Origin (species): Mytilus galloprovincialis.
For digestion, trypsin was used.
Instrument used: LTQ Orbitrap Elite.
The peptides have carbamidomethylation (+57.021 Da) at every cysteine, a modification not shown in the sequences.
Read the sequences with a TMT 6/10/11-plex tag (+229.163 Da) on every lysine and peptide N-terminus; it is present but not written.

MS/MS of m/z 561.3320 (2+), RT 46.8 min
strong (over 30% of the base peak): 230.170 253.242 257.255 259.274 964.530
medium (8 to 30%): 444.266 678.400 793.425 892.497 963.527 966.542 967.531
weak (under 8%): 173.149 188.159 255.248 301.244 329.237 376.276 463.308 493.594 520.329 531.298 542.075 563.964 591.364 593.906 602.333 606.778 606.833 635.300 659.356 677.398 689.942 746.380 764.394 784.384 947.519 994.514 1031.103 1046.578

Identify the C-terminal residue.
K, that is, lysine.

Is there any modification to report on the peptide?
Nope.

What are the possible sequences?
VDSAGSK
Estimated probability: 0.99

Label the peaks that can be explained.
y1+	376.276
y2+	463.308
y3+	520.329
y4+	591.364
y5+	678.400
y6+	793.425
b1+	329.237
b2+	444.266
b3+	531.298
b4+	602.333
b5+	659.356
b6+	746.380
a1+	301.244
whole tag	230.170

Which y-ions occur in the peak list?
y1, y2, y3, y4, y5 and y6.